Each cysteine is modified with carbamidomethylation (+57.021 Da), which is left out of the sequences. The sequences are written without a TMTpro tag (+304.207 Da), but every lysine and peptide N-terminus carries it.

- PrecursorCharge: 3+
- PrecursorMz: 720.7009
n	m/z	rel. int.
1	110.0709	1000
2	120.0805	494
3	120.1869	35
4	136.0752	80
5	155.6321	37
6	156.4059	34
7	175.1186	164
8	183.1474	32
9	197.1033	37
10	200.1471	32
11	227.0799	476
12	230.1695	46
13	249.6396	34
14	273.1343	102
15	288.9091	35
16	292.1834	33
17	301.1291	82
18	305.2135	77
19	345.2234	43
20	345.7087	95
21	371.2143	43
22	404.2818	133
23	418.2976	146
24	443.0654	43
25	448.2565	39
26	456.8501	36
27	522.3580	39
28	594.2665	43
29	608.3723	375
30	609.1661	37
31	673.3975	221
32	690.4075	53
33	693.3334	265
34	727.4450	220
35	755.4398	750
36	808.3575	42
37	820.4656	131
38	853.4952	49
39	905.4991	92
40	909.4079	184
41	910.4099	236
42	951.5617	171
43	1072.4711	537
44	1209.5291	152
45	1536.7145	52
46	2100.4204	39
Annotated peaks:
175.1186 y1 +R
594.2665 y5
693.3334 y6 +V
808.3575 y7 +D
909.4079 y8 +T
1072.4711 y9 +Y
1209.5291 y10 +H
404.2818 b1 +V
608.3723 b3 +FG
755.4398 b4 +F
951.5617 b6 +PV
727.4450 a4
273.1343 HY-28 internal
301.1291 HY internal
110.0709 imm H
120.0805 imm F
136.0752 imm Y
305.2135 whole tag
Possible identities:
1) VFGFPVHYTDVSNMSR - high, 99%
Modified residues: only the fixed ones
Chemical formula: C92[13C]7H147N23[15N]2O27S
Monoisotopic mass: 2159.0794 Da
Precursor error: +0.7 ppm
Matched intensity: 69%
Bonds covered: 10 of 15
Protein: DNA (cytosine-5)-methyltransferase 3A (Dnmt3a, Q1LZ53)
Protein positions: 863-878
Protein's organism: Rattus norvegicus
Order not shown by the fragments: F2-G3, P5-V6, S12-S15

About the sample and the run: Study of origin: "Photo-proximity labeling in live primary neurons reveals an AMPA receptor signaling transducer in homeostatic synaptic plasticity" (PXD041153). The sample originates from Rattus norvegicus. Conditions of this sample: material: primary neurons. Digestion protease: trypsin. Which instrument? Orbitrap Exploris 480. Fragments with a clear isotope pattern were recalculated as singly charged ions.